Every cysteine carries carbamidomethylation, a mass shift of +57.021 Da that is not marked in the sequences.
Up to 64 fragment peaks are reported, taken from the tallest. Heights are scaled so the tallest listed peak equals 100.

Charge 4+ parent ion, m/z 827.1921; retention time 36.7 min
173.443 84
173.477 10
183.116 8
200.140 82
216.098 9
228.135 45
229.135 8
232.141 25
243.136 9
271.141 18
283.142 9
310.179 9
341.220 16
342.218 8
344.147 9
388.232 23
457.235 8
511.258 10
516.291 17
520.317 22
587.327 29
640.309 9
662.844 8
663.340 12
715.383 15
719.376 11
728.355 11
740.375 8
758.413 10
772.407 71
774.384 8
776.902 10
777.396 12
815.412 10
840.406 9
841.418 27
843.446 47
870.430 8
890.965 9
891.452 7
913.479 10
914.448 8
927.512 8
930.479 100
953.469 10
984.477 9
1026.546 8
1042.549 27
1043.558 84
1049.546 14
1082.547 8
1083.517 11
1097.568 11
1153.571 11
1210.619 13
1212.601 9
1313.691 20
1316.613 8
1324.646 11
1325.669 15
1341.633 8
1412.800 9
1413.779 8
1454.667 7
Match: NILEETKVDPANIDEVIVGNVLSAGQAQGVGR
P(correct): 99%
Could also be: none
Formula: C141H237N41O50; Calculated monoisotopic mass: 3304.7263 Da; Error: +3.9 ppm; Bond coverage: 21 of 31; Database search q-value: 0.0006; Protein: Acetyl-CoA C-acetyltransferase (atoB, D5RE94); Location: 36-67; Organism: Fusobacterium nucleatum; Precursor neutral mass: 3304.739 Da
Annotation: 232.141 = y2, 388.232 = y4, 516.291 = y5, 587.327 = y6, 715.383 = y7, 772.407 = y8, 843.446 = y9, 930.479 = y10, 1043.558 = y11, 1313.691 = y14, 228.135 = b2, 341.220 = b3, 927.512 = b8, 1042.549 = b9, 1210.619 = b11, 662.844 = b12++, 719.376 = b13++, 776.902 = b14++, 841.418 = b15++, 890.965 = b16++, 1082.547 = b20++, 457.235 = y10-NH3++, 1026.546 = y11-NH3, 200.140 = a2, 216.098 = int SAG, 243.136 = int LE, 271.141 = int VGN, 283.142 = int PAN, 344.147 = int DEV, 663.340 = b12++ M+1, 777.396 = b14++ M+1
Another precursor seems to contribute: KSQFYGEIEAYLYQHTPLYK, charge 3, m/z 826.75; its peaks: 310.179 = y2, 520.317 = y4, 953.469 = b8, 1049.546 = y8, 1316.613 = b11

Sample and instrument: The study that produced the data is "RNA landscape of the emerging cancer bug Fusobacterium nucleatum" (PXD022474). The material is from Fusobacterium nucleatum subsp. nucleatum ATCC 23726. The peptides result from digestion with trypsin. Instrument and fragmentation method: Orbitrap Fusion, HCD.